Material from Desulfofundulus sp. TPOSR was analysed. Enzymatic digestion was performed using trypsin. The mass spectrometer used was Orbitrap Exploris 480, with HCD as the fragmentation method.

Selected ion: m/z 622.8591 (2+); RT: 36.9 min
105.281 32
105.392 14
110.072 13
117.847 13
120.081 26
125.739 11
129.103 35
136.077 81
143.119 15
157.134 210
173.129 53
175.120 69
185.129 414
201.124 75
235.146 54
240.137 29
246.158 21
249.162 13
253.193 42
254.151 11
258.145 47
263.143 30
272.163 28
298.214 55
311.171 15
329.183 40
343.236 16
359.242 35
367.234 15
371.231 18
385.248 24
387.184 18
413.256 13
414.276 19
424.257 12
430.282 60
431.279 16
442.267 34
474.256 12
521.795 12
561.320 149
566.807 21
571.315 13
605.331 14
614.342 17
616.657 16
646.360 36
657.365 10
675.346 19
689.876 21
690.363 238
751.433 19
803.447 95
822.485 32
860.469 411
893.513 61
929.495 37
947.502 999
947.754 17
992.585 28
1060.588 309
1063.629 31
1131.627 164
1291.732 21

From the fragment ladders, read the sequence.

For the precursor at m/z 622.8591 in charge state 2+, the neutral mass is 1243.704 Da.

y series (read from the C-terminus; start 19.018, water plus a proton):
y1 175.120: +156.102 = R
y2 246.158: +71.038 = A
y3 359.242: +113.084 = L/I
y4 430.282: +71.040 = A
y5 561.320: +131.038 = M
y6 690.363: +129.043 = E
y7 803.447: +113.084 = L/I
y8 860.469: +57.022 = G
y9 947.502: +87.033 = S
y10 1060.588: +113.086 = L/I
y11 1131.627: +71.039 = A
What remains between the final y ion and the whole peptide (MH+)? 113.08 = L/I

Starting from a proton (1.007), the b series reads from the N-terminus:
b2 185.129: +184.122 = a gap (could be A + L/I, in either order)
b3 298.214: +113.085 = L/I
b4 385.248: +87.034 = S
b5 442.267: +57.019 = G

The peptide IAISGLEMALAR is the match, with a theoretical mass of 1243.696 Da. Caveat: nothing in these steps tells L from I.

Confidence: 0.99
Assignments: a2+ at 157.134 | int. IS-CO at 173.129 | y1+ at 175.120 | b2+ at 185.129 | int. IS at 201.124 | int. ISG-H2O at 240.137 | y2+ at 246.158 | int. AIS-H2O at 254.151 | int. ISG at 258.145 | int. AIS at 272.163 | b3+ at 298.214 | int. AISG at 329.183 | y3+ at 359.242 | b4-H2O+ at 367.234 | int. ISGL at 371.231 | b4+ at 385.248 | y4-NH3+ at 413.256 | a5+ at 414.276 | b5-H2O+ at 424.257 | y4+ at 430.282 | b5+ at 442.267 | y9++ at 474.256 | y10-H2O++ at 521.795 | y5+ at 561.320 | precursor-NH3++ at 614.342 | y6+ at 690.363 | y7+ at 803.447 | y8+ at 860.469 | y9-H2O+ at 929.495 | y9+ at 947.502 | y10+ at 1060.588 | y11+ at 1131.627